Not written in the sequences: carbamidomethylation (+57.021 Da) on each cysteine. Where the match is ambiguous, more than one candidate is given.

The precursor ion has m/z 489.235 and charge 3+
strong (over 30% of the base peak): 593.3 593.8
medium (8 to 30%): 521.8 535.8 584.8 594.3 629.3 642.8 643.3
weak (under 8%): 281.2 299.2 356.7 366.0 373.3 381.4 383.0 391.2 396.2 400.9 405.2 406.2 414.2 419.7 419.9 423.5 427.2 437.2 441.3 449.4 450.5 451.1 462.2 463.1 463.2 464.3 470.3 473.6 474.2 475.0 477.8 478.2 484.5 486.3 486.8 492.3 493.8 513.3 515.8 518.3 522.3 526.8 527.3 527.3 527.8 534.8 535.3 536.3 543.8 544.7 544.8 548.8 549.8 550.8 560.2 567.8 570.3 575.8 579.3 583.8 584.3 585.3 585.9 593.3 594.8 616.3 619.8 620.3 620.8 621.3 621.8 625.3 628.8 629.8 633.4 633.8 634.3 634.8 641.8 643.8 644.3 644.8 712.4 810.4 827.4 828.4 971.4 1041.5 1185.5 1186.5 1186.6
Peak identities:
- 414.2: b7^2
- 486.3: b9^2
- 535.8: b10^2
- 593.3: b11^2
- 642.8: b12^2
- 712.4: b6
- 827.4: b7
- 828.4: b7 M+1
- 1185.5: b11
- 1186.5: b11 M+1
Rank 1: RSPKENDSGVDVY
Match probability: 99%
Not ruled out: none in contention
Monoisotopic mass: 1464.6845 Da | Explained intensity: 34% | Backbone bonds with an ion: 6 of 12 | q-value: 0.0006 | Source protein: Interphotoreceptor matrix proteoglycan 2 (IMPG2, Q9BZV3) | Position in protein: 296-308 | Protein's organism: Homo sapiens | Precursor neutral mass: 1464.683 Da | Residues whose order the peaks leave open: R1-N6, S8-G9

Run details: In terms of species, the sample is from Homo sapiens. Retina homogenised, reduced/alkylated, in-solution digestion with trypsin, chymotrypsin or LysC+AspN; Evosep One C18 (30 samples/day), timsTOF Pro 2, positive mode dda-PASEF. Proteins were subjected to digestion with chymotrypsin. Source instrument: timsTOF Pro 2. Fragment tolerance: 0.5 m/z.